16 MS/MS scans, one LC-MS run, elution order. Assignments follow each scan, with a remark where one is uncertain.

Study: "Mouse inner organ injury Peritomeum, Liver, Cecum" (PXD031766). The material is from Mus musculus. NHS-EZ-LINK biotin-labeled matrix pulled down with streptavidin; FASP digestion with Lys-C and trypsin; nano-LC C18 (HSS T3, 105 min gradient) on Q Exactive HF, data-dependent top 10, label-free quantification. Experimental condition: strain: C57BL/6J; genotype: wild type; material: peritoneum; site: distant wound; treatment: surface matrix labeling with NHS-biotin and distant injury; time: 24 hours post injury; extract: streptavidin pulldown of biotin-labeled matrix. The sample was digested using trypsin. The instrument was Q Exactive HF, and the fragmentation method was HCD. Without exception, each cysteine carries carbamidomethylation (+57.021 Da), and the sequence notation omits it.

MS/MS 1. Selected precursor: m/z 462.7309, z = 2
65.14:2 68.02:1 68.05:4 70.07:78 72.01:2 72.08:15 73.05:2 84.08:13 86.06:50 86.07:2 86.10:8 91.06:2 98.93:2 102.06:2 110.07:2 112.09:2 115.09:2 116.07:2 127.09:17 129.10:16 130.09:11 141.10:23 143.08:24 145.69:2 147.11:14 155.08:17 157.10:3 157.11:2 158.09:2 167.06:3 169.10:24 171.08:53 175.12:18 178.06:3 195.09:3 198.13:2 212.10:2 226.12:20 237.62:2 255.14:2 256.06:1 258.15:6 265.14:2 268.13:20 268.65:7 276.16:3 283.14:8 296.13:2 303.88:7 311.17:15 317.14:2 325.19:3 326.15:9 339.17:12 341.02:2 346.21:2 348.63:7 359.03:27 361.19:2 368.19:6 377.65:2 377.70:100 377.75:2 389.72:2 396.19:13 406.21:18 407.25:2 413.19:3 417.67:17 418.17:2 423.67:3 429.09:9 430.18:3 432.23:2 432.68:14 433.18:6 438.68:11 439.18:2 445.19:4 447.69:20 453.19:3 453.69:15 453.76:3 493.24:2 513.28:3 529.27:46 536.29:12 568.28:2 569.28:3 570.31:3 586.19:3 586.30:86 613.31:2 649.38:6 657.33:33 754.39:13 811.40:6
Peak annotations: y6 586.30; immonium P 70.07; y5 529.27; int GPA 226.12; y1 175.12; a2 127.09; b2 155.08; a4 311.17; b5 396.19; b4 339.17; int GPAG 283.14; a5 368.19; y6-17 569.28; immonium R-17 112.09; y3 361.19; y1-17 158.09; immonium E 102.06; b6 493.24; y6-18 568.28; y4 432.23; y5(2+) 265.14; y1-18 157.11
Proposed peptide: PGPSGPAGER [0.98]
Monoisotopic mass: 923.4461 Da | Backbone bonds with an ion: 6 of 9 | Species: Mus musculus | Peptide ends: one end was not made by the enzyme

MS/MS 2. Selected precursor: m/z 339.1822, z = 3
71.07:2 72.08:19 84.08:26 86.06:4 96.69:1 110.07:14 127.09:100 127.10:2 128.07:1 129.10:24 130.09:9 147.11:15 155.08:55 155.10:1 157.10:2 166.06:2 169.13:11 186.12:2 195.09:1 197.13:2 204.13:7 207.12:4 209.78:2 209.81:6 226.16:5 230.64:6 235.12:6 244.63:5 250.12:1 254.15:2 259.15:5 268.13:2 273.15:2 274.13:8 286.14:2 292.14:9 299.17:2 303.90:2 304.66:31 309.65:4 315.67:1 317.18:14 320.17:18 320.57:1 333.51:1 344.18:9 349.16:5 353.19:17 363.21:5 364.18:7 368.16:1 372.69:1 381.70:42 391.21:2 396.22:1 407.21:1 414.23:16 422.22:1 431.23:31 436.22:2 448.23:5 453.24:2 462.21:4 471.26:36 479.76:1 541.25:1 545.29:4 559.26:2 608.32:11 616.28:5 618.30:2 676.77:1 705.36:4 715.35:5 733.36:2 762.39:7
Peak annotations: a2 127.09; b2 155.08; y8(2+) 381.70; y5 471.26; y9(2+) 431.23; y6(2+) 304.66; immonium K-17 84.08; y1-18 129.10; immonium V 72.08; y10(3+) 320.17; y7(2+) 353.19; y4 414.23; y1 147.11; immonium H 110.07; y3 317.18; int PV-28 169.13; y6 608.32; y1-17 130.09; int GPH 292.14; y8 762.39; y2 204.13; int PH 235.12; int GPHG 349.16; a3 226.16; y7 705.36; b6 545.29; int PH-28 207.12; int VGPH 391.21; int GPP[Oxidation] 268.13; int VG 157.10; y3-18 299.17; int PV 197.13; y2-18 186.12; int PHGPP[Oxidation]G 559.26; b3 254.15; b6(2+) 273.15; y4-18 396.22; y10(2+) 479.76; prec-17(3+) 333.51; int HG 195.09
Proposed peptide: GPVGPHGPP[Oxidation]GK [0.75]; alternatively other [0.25]

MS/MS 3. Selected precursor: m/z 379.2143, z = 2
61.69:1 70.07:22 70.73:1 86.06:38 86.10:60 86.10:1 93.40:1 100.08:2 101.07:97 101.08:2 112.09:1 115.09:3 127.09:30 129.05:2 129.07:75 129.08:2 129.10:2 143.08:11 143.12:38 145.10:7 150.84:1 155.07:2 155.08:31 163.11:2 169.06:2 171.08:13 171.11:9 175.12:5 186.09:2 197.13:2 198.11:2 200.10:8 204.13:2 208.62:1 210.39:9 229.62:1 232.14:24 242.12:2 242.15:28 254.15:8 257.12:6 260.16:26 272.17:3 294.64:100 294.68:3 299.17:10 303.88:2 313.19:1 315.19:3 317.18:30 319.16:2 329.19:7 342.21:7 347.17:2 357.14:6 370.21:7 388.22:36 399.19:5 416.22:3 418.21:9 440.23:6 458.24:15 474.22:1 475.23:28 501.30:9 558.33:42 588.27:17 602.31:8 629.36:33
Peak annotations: a2 101.07; b2 129.07; immonium L/I 86.10; y6 558.33; int GI-28 143.12; y4 388.22; y7 629.36; y3 317.18; y2-18 242.15; y2 260.16; immonium P 70.07; int GP[Oxidation] 171.08; int AA 143.08; y3-18 299.17; y5 501.30; int GI 171.11; b3 200.10; b5 370.21; a5 342.21; b4 257.12; y7(2+) 315.19; int AA-28 115.09; y1-18 129.10; int AAGI 313.19
Proposed peptide: GAAGIAGP[Oxidation]K [0.75]; alternatively other [0.25]

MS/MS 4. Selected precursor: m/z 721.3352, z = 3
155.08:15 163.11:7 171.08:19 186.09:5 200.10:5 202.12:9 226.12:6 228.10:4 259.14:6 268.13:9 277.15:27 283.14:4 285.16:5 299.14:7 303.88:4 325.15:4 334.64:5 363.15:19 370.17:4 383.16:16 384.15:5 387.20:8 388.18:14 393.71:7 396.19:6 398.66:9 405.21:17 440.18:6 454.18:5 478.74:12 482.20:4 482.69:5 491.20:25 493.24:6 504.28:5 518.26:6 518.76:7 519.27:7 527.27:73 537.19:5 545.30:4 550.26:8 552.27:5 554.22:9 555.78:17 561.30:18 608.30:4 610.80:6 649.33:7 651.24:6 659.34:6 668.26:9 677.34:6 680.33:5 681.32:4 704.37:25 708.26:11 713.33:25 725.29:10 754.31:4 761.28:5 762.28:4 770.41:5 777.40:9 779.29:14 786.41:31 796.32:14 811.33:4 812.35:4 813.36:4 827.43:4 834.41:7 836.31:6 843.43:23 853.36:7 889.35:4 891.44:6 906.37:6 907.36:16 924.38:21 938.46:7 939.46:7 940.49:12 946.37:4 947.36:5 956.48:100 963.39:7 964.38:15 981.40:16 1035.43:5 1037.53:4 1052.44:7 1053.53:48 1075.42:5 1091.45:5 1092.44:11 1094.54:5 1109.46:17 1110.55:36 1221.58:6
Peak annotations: -
Proposed peptide: unassigned

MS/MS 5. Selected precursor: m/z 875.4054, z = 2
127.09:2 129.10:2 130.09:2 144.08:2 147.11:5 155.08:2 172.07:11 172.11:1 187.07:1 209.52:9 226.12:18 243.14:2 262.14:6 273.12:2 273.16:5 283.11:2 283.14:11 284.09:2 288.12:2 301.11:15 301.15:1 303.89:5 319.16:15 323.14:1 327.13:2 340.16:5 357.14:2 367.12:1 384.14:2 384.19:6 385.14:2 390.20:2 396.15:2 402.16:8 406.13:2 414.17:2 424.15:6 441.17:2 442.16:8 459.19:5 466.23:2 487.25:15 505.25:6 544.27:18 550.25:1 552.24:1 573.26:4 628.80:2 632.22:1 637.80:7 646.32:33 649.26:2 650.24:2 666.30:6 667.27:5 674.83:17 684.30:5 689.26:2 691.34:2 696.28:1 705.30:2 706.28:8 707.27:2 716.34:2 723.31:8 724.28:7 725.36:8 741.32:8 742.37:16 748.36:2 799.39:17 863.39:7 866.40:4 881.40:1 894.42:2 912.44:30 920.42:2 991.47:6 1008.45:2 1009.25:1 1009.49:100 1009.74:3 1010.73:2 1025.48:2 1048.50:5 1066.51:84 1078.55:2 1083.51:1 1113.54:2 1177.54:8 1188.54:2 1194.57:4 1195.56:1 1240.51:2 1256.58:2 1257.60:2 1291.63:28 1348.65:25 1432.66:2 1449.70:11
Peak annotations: y11 1009.49; y12 1066.51; y14(2+) 646.32; y10 912.44; y14 1291.63; y15 1348.65; y6 544.27; int PQ 226.12; y9 799.39; y15(2+) 674.83; y8 742.37; b3 301.11; y3 319.16; y5 487.25; int GPQ 283.14; y16 1449.70; b2 172.07; y13-17 1177.54; b8-18 723.31; b4 402.16; b8 741.32; b5-17 442.16; y16(2+) 725.36; b8-17 724.28; y14-17(2+) 637.80; int TGPQ 384.19; y2 262.14; y11(2+) 505.25; y1 147.11; b7 684.30; b7-17 667.27; b5 459.19; int GPQG 340.16; y12-18 1048.50; prec-18(2+) 866.40; y13 1194.57; int GET 288.12; int PP[Oxidation]GPT 466.23; y4 390.20; b4-17 385.14; int GP-28 127.09; int GP 155.08; y1-17 130.09; b5-18 441.17; y16-17 1432.66; a3 273.12; y1-18 129.10; y16-18(2+) 716.34; b3-17 284.09; b11 1008.45; b13-18 1188.54; a2 144.08; y10-18 894.42; y3-18 301.15; int GE 187.07
Proposed peptide: NGETGPQGPP[Oxidation]GPTGPAGDK [0.90]
Monoisotopic mass: 1748.7966 Da | Backbone bonds with an ion: 16 of 18 | Species: Mus musculus

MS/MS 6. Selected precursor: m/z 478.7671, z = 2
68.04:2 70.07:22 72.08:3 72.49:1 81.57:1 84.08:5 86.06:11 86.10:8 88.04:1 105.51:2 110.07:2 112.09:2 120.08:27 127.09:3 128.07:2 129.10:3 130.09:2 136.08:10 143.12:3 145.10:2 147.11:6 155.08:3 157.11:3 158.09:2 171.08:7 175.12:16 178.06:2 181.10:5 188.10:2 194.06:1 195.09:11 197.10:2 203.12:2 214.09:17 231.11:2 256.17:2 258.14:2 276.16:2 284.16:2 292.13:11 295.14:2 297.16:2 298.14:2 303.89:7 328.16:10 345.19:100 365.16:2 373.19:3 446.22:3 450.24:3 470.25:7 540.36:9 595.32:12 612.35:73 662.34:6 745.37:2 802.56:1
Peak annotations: -
Proposed peptide: not identified

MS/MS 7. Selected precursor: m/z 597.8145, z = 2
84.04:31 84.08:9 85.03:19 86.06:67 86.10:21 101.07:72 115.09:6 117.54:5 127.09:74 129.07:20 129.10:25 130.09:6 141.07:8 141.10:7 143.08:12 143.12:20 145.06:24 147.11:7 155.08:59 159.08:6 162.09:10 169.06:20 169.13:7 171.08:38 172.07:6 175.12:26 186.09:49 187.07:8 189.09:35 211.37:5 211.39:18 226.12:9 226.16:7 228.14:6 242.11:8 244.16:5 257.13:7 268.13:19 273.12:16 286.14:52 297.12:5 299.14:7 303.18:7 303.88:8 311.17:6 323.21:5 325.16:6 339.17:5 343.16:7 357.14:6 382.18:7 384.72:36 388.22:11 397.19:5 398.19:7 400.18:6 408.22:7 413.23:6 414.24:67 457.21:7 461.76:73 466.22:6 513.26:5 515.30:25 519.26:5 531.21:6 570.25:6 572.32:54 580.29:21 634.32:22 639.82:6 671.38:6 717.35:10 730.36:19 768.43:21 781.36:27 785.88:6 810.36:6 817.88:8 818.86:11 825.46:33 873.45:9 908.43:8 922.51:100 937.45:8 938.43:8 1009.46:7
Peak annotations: y10 922.51; y10(2+) 461.76; immonium Q 101.07; y6 572.32; y8(2+) 384.72; y9 825.46; immonium Q-17 84.04; y1 175.12; y5 515.30; b2 145.06; y8 768.43; b3 273.12; int GP[Oxidation]A 242.11; int PGPVG 408.22; y7 671.38; int AGV 228.14
Proposed peptide: SGQPGPVGP[Oxidation]AGVR [0.70]; alternatively other [0.30]

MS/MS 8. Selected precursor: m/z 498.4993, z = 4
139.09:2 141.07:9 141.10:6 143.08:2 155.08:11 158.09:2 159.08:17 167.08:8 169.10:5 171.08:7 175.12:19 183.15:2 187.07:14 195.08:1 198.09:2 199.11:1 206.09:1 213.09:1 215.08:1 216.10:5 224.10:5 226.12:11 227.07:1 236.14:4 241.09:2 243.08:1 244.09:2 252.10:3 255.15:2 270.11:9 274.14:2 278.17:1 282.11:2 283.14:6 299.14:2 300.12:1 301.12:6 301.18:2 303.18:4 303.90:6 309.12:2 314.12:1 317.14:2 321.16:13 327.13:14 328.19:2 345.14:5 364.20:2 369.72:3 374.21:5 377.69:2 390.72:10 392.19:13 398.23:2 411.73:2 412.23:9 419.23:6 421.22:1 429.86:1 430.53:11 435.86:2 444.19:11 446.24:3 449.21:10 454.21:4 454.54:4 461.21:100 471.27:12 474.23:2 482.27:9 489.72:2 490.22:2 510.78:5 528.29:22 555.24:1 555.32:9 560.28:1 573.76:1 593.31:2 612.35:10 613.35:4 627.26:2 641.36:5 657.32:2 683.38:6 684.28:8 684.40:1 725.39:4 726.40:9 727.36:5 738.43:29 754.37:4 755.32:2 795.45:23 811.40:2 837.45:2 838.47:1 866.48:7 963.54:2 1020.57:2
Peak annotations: y8 738.43; y9 795.45; y6 528.29; y1 175.12; y5 471.27; int AGP 226.12; y11(2+) 482.27; y10 866.48; int GPAG 283.14; int GETG 345.14; y12(2+) 510.78; y4 374.21; y5(2+) 236.14; y3 303.18; y8(2+) 369.72; int GP[Oxidation]AG 299.14; y1-17 158.09; y12 1020.57; y9(2+) 398.23; y11 963.54
Proposed peptide: NGDRGETGP[Oxidation]AGPAGPIGPAGAR [0.65]; alternatively other [0.35]

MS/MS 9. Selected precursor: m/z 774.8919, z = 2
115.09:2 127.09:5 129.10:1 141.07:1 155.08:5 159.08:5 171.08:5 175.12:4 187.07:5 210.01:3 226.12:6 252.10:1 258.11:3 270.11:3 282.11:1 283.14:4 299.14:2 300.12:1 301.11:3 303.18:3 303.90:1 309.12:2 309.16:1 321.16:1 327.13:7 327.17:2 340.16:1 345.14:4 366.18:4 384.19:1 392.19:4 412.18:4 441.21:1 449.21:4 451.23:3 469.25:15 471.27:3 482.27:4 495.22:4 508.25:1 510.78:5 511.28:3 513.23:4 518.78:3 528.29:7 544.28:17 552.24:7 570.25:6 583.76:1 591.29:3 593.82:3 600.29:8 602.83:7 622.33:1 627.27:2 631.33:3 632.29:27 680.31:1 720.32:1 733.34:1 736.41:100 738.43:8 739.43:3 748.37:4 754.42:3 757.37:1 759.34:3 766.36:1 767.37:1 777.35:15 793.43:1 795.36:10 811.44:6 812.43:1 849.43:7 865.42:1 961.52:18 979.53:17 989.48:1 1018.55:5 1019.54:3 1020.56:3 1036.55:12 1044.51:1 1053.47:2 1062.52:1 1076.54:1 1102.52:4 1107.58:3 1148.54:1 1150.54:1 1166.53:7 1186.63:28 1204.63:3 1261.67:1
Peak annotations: y11 979.53; b10-18 777.35; y12 1036.55; b10 795.36; y14(2+) 602.83; b7-18 552.24; y6 528.29; b4-18 327.13; y9 811.44; int GPA 226.12; b7 570.25; b2 187.07; a2 159.08; b6 513.23; b6-18 495.22; y1 175.12; b4 345.14; int GPAG 283.14; b3-18 270.11; y8 754.42; y15(2+) 631.33; int PAGPAG 451.23; y3 303.18; y13 1107.58; y12-17 1019.54; y12(2+) 518.78; y5 471.27; int TGPA 327.17; a10 767.37; y15 1261.67
Proposed peptide: GETGPAGPAGP[Oxidation]IGPAGAR [0.45]; alternatively GETGPAGPAGPIGP[Oxidation]AGAR [0.30]; alternatively other [0.25]
Too few site-determining ions to place the modification firmly.

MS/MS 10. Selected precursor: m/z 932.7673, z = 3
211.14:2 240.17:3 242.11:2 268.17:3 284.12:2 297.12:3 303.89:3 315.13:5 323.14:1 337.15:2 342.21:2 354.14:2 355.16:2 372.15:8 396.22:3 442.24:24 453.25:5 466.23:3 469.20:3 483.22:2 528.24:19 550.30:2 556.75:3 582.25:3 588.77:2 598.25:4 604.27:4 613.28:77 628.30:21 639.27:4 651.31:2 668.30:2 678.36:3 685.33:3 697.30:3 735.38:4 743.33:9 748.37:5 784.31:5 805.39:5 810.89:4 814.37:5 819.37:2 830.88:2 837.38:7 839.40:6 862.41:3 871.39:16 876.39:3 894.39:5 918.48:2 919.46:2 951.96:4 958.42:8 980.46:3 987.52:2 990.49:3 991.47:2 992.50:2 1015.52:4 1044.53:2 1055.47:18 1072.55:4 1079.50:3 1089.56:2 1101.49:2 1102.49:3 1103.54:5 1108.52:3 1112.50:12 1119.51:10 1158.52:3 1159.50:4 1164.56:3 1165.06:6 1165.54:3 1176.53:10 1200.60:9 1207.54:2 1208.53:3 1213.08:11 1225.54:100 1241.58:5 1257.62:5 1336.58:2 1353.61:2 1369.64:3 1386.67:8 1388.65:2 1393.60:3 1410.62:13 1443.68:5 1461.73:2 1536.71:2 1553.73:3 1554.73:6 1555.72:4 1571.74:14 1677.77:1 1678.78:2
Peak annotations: y13 1225.54; y13(2+) 613.28; y4 442.24; y6 628.30; y11(2+) 528.24; y11 1055.47; y9 871.39; b17 1571.74; y15 1410.62; y12 1112.50; y26(2+) 1213.08; b12 1119.51; b13 1176.53; y7 743.33; y10 958.42; b4 372.15; b15 1386.67; b9 837.38; y18(2+) 839.40; b17-17 1554.73; y8 814.37; b3 315.13; b16 1443.68; b10 894.39; y27(2+) 1241.58; y13-18(2+) 604.27; b7 639.27; y20(2+) 951.96; b13-17 1159.50; y17(2+) 810.89; y21(2+) 980.46; int PP[Oxidation]GPT 466.23; y12(2+) 556.75; y15-17(2+) 697.30; int QGPI 396.22; y23(2+) 1079.50; b13-18 1158.52; b5 469.20; b15-17 1369.64; b12-17 1102.49; y13-17 1208.53; y15-17 1393.60; b17-18 1553.73; b6 582.25; b3-18 297.12; int GPI 268.17; b10-18 876.39; b12-18 1101.49; y14-18(2+) 668.30; y14 1353.61; y14-17 1336.58; y13-18 1207.54; b9-18 819.37; b4-18 354.14; int P[Oxidation]GPSGA 483.22; y18-17(2+) 830.88; int QP[Oxidation] 242.11; y18+i 1678.78; int PQGPIG 550.30; int P[Oxidation]GPS 355.16; int PI 211.14; y18 1677.77
Proposed peptide: GEQGPP[Oxidation]GPTGPQGPIGQP[Oxidation]GPSGADGEP[Oxidation]GPR [0.70]; alternatively other [0.30]

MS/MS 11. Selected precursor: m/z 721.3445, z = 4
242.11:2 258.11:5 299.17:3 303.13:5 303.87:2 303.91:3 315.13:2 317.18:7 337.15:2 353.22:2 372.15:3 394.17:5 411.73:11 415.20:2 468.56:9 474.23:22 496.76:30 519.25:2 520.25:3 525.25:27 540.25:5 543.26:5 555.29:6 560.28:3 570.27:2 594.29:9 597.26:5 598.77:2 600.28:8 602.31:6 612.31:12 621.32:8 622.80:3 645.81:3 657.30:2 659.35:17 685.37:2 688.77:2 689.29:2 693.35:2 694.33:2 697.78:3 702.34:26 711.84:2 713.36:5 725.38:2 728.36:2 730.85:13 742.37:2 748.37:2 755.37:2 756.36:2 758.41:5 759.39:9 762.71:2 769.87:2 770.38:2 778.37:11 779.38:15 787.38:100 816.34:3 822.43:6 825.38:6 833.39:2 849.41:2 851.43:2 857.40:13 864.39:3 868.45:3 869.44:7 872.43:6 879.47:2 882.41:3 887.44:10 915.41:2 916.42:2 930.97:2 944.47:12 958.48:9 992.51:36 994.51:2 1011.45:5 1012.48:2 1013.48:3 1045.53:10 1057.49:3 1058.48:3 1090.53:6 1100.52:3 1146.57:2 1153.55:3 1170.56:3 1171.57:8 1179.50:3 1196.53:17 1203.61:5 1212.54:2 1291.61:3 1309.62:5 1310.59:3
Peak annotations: y16(2+) 787.38; y16(3+) 525.25; y14(2+) 702.34; y4 474.23; b13 1196.53; y6 659.35; y15(2+) 730.85; y9 944.47; y16-18(2+) 778.37; y10 1045.53; y14(3+) 468.56; int PP[Oxidation]GFQG 600.28; y8-18 869.44; y18(2+) 872.43; y12(2+) 602.31; y7 758.41; b6 540.25; b14 1309.62; b11 1011.45; b7 597.26; y12 1203.61; int PP[Oxidation]GFQ 543.26; int EQ 258.11; b13-17 1179.50; int QGL 299.17; b14-18 1291.61; b4 372.15; y13(2+) 645.81; b10 864.39; b3 315.13; y11 1146.57; y23(3+) 762.71; int PP[Oxidation]GF 415.20
Proposed peptide: GEQGPAGPP[Oxidation]GFQGLP[Oxidation]GP[Oxidation]SGTTGEVGKP[Oxidation]GER [0.70]; alternatively other [0.30]

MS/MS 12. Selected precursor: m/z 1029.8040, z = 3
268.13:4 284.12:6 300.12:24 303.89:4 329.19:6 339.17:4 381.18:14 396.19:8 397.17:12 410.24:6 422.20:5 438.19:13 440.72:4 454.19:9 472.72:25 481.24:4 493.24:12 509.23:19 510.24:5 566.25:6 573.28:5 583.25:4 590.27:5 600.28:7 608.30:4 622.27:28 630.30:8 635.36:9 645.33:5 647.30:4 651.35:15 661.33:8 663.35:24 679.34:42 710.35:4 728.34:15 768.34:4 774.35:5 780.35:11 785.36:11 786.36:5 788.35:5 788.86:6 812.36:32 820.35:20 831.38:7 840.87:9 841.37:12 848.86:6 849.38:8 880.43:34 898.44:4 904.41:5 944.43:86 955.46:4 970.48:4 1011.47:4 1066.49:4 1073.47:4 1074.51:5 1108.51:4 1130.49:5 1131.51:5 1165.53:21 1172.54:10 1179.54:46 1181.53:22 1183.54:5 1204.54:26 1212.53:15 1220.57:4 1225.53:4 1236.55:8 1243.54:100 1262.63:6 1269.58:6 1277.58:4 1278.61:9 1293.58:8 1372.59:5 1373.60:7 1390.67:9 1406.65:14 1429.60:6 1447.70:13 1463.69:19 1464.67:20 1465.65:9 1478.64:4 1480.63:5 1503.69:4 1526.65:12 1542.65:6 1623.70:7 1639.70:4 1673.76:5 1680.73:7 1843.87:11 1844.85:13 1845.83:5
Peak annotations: b6 509.23; y15(2+) 728.34; b5 438.19; y12 1172.54; b14 1236.55; y6 630.30; y3 329.19; b7 566.25; b3 284.12; y13 1269.58; b11 904.41; y5 573.28; a6 481.24; y16-17(2+) 768.34
Proposed peptide: GP[Oxidation]P[Oxidation]GPAGAP[Oxidation]GPQGFQGNPGEPGEP[Oxidation]GVSGPM[Oxidation]GPR [0.20]; alternatively GPP[Oxidation]GPAGAP[Oxidation]GP[Oxidation]QGFQGNPGEPGEP[Oxidation]GVSGPM[Oxidation]GPR [0.10]; alternatively other [0.70]
Too few site-determining ions to place the modification firmly.

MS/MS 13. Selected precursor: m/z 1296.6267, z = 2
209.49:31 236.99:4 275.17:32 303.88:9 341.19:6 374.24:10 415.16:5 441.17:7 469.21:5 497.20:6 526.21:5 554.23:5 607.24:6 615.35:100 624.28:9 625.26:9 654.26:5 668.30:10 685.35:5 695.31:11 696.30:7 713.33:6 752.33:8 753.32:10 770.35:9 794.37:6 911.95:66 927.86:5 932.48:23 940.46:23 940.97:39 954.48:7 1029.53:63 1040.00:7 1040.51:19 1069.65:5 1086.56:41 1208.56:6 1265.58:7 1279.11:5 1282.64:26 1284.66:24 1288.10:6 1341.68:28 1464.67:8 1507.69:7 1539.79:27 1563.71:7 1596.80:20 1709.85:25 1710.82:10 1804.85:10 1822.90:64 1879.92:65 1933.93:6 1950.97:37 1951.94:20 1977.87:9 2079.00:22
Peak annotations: y7 615.35; y20(2+) 911.95; y21 1879.92; y20 1822.90; y11 1029.53; y12 1086.56; y21(2+)+i 940.97; y22 1950.97; y3 275.17; y15 1341.68; y17 1539.79; y19 1709.85; y14 1284.66; y10 932.48; y21(2+) 940.46; y24 2079.00; y18 1596.80; b9-18 695.31; y4 374.24; y20-18 1804.85; b10-17 753.32; b10 770.35; b23 1977.87; b8-18 624.28; b8-17 625.26; b10-18 752.33; y24(2+) 1040.00; b9-17 696.30; b19 1563.71; b6-17 497.20; y22-17 1933.93; b9 713.33; prec-17(2+) 1288.10; b5 415.16; b7-17 554.23
Proposed peptide: GNDGAVGAAGP[Oxidation]P[Oxidation]GPTGPTGPP[Oxidation]GFP[Oxidation]GAVGAK [0.75]; alternatively other [0.25]

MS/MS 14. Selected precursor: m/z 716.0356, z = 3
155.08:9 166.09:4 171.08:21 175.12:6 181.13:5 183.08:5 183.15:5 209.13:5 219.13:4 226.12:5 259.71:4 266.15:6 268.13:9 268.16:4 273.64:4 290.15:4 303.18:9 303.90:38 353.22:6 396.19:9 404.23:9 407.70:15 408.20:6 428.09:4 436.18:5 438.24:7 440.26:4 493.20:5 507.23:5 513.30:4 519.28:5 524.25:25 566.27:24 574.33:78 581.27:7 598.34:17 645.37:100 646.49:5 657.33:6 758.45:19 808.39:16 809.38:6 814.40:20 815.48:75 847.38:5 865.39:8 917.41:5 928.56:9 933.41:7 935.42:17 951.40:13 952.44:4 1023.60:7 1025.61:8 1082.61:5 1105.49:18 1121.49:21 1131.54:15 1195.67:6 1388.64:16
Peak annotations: y7 645.37; y6 574.33; y9 815.48; b6 524.25; int P[Oxidation]G 171.08; b13 1121.49; y8 758.45; y13(2+) 598.34; b16 1388.64; b11 951.40; b5 396.19; y3 303.18; y10 928.56; y4 404.23; b3 268.13; b2 155.08; y11 1025.61; int P[Oxidation]GPLG 438.24; b11-18 933.41; b7 581.27; y1 175.12; y13 1195.67; y11(2+) 513.30
Proposed peptide: GPP[Oxidation]GAQGP[Oxidation]P[Oxidation]GSP[Oxidation]GPLGIAGLTGAR [0.65]; alternatively GP[Oxidation]PGAQGP[Oxidation]P[Oxidation]GSP[Oxidation]GPLGIAGLTGAR [0.05]; alternatively other [0.30]
Too few site-determining ions to place the modification firmly.

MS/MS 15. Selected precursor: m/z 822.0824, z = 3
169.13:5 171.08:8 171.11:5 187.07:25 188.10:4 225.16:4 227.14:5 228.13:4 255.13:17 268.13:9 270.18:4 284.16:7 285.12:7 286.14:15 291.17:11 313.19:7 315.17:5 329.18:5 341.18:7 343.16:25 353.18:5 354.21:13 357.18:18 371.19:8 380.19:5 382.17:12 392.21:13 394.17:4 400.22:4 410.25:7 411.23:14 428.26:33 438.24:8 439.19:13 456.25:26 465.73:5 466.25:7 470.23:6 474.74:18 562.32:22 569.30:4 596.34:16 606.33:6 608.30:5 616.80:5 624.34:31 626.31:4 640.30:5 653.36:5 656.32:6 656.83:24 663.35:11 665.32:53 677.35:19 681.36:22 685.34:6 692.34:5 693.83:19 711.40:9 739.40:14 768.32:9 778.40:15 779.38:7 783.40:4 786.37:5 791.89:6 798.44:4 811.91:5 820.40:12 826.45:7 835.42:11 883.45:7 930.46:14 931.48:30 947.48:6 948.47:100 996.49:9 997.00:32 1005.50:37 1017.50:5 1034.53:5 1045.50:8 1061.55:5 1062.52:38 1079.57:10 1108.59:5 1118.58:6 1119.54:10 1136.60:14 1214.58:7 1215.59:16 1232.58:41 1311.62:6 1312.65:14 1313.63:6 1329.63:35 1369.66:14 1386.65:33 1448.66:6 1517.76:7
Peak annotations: -
Proposed peptide: no confident match

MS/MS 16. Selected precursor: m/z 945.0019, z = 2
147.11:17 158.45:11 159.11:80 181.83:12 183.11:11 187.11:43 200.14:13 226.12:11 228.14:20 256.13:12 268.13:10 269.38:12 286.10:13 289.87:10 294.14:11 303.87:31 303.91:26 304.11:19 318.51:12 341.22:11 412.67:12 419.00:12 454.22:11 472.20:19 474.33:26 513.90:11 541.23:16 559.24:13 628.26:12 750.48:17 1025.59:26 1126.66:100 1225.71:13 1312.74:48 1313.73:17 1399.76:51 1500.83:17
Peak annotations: y9 1126.66; a2 159.11; y12 1399.76; y11 1312.74; b2 187.11; y4 474.33; y8 1025.59; b5-18 472.20; int SDT 304.11; y13 1500.83; y6 750.48; y1 147.11; int SDT-18 286.10; b6-18 559.24; y10 1225.71; b3-18 256.13
Proposed peptide: SVSDTSSVTFQYLTLLK [0.99]
Monoisotopic mass: 1887.9830 Da | Backbone bonds with an ion: 10 of 16 | Species: Mus musculus | Peptide ends: one end was not made by the enzyme